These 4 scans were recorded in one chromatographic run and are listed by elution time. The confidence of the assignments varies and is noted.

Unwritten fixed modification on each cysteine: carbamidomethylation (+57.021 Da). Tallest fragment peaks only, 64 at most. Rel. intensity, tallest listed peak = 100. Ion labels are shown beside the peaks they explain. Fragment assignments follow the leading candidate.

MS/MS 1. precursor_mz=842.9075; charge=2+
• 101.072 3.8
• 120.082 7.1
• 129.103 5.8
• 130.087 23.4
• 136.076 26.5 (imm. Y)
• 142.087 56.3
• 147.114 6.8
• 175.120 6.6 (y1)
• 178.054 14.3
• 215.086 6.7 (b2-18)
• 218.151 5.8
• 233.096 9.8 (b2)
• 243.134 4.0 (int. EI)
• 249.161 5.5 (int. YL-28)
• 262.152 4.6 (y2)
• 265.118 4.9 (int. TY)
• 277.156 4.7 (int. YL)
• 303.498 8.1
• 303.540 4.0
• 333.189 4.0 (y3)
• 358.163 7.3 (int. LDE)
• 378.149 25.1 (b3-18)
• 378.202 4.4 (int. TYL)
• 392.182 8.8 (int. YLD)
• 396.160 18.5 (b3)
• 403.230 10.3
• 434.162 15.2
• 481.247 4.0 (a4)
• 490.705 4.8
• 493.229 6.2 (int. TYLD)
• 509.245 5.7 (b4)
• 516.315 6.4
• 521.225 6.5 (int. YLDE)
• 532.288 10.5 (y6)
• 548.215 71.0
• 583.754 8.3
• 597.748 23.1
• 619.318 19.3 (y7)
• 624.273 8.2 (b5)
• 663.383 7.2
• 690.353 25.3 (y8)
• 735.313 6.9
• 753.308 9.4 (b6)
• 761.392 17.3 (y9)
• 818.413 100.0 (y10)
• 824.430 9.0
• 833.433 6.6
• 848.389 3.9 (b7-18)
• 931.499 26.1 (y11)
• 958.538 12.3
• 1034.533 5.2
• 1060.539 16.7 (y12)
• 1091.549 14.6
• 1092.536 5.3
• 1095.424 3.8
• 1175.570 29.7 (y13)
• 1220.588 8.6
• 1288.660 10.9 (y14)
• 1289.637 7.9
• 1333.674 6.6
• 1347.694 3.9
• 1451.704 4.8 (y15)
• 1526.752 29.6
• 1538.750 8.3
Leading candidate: MTYLDEIGAASGAAASR via the M+1 peak, secure, 99%

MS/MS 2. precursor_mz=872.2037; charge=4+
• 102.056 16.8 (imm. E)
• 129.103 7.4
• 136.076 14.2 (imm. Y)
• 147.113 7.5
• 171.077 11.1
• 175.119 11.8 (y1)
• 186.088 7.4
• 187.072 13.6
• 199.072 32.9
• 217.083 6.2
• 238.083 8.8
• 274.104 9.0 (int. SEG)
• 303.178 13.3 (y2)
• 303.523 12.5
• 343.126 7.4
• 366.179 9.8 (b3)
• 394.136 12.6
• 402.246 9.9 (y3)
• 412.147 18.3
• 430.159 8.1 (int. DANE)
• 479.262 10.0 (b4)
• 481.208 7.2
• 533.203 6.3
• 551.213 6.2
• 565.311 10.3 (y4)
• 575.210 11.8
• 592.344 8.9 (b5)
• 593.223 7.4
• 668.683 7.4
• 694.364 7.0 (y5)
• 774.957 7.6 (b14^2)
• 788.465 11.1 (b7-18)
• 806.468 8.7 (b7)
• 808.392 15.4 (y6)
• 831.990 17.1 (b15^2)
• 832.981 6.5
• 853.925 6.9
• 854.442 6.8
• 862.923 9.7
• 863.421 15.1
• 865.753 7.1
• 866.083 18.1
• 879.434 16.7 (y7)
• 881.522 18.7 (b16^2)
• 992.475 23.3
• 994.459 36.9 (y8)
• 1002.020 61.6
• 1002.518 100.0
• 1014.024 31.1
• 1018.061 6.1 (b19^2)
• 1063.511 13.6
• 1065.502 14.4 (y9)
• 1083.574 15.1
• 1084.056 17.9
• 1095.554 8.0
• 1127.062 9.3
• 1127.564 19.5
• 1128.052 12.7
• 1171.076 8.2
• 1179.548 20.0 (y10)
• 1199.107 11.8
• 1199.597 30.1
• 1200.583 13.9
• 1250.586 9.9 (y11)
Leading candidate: DLHLLTIKPVLYAANVSEGEAANADANEYVQR via the M+1 peak, secure, 99%

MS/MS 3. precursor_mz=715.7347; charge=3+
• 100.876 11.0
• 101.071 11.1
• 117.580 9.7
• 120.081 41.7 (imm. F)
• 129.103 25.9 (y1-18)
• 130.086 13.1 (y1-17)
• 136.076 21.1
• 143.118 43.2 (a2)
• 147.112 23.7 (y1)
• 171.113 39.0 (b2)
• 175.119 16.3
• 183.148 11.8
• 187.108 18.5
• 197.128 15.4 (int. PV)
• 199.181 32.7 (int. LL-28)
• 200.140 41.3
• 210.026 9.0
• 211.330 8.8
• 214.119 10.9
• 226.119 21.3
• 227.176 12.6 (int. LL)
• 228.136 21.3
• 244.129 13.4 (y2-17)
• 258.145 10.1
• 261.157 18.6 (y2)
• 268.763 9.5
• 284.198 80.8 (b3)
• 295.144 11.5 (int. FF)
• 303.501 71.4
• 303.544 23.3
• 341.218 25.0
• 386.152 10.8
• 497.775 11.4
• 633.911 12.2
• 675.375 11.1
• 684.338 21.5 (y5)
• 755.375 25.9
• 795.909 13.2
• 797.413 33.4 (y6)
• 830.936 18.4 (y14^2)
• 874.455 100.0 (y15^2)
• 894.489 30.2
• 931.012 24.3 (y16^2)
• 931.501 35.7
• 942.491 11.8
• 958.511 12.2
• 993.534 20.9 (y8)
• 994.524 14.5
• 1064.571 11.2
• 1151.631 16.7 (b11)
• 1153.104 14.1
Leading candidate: GLLISAIRDPDPVIFFENK via the M+1 peak, secure, 99%

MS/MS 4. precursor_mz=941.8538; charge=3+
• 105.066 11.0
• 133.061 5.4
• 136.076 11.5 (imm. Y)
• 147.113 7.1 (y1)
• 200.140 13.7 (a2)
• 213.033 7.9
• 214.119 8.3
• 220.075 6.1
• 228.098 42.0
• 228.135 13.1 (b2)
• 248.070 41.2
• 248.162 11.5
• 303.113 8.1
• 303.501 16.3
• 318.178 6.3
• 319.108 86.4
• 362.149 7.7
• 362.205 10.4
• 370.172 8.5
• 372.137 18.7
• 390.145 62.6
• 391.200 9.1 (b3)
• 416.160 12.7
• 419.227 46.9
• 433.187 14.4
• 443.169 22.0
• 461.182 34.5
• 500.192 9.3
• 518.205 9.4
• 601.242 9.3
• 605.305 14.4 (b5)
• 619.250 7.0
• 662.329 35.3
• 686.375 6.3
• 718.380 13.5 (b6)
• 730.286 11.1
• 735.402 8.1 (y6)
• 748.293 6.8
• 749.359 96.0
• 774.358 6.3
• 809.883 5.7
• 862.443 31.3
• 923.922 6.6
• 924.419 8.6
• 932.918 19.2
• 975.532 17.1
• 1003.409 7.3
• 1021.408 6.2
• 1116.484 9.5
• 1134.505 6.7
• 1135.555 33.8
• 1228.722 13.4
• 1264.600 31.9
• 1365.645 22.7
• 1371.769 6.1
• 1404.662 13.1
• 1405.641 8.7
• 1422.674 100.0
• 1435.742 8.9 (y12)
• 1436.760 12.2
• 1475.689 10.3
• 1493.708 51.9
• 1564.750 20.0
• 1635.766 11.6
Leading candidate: NLYVDLGKVEAALPLTELM(ox)PTDKFK via the M+2 peak, outside chance, 25%; else NLYVDLGKVEAALPITELM(ox)PTDKFK via the M+2 peak, outside chance, 10%
These differ only by I and L, which have the same mass.

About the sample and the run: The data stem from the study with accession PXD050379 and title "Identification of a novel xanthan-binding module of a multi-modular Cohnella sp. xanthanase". Organism: Cohnella sp. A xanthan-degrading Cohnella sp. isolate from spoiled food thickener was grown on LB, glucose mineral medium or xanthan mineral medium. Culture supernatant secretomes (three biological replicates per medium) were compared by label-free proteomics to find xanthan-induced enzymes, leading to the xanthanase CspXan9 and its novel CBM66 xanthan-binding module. Sample details: strain: 56 VKM B-36720; genome: JAZDQE000000000; material: culture supernatant (secretome); extract: in-gel tryptic digest. The protein sample was treated with trypsin for digestion. MS instrument: Q Exactive HF | fragmentation: HCD.